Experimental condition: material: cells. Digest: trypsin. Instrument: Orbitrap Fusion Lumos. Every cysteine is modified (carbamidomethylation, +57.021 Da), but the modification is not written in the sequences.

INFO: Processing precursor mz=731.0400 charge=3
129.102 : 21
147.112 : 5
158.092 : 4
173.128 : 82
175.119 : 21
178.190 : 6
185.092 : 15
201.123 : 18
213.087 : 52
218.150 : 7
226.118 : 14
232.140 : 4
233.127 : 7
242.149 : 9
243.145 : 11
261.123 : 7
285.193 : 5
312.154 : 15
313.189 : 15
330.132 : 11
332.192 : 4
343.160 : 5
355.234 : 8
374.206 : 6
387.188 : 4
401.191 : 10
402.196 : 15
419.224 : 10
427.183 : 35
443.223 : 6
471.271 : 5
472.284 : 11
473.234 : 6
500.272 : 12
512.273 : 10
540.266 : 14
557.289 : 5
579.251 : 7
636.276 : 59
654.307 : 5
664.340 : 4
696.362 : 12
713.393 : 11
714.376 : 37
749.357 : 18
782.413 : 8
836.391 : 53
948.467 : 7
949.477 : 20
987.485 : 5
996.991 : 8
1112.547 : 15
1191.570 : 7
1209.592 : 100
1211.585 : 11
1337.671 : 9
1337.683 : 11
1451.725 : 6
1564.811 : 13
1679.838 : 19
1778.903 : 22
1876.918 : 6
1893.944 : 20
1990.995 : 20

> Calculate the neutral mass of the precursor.
By the relation M = (m/z − 1.00728) × 3, M is 2190.098 Da.

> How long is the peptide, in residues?
20 residues in total.

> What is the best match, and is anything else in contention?
- SIPDVDLNKPYLSLGCSNAK, near certain, 99%

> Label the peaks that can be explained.
129.102 = y1-H2O | 147.112 = y1 | 173.128 = a2 | 185.092 = PD-CO internal | 201.123 = b2 | 213.087 = PD internal | 218.150 = y2 | 233.127 = PY-CO internal | 243.145 = NK internal | 261.123 = PY internal | 312.154 = PDV internal | 330.132 = DVD internal | 332.192 = y3 | 343.160 = DLN internal | 374.206 = PYL internal | 402.196 = y4-NH3 | 419.224 = y4 | 427.183 = PDVD internal | 512.273 = b5 | 540.266 = PDVDL internal | 579.251 = y5 | 636.276 = y6 | 654.307 = PDVDLN internal | 749.357 = y7 | 836.391 = y8 | 949.477 = y9 | 987.485 = b18²⁺ | 1112.547 = y10 | 1191.570 = y11-H2O | 1209.592 = y11 | 1337.683 = y12 | 1451.725 = y13 | 1564.811 = y14 | 1679.838 = y15 | 1778.903 = y16 | 1876.918 = y17-NH3 | 1893.944 = y17 | 1990.995 = y18

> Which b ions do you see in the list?
b2, b5 and b18.

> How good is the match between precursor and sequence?
Referenced to the computed m/z of 731.0403, the error is -0.4 ppm.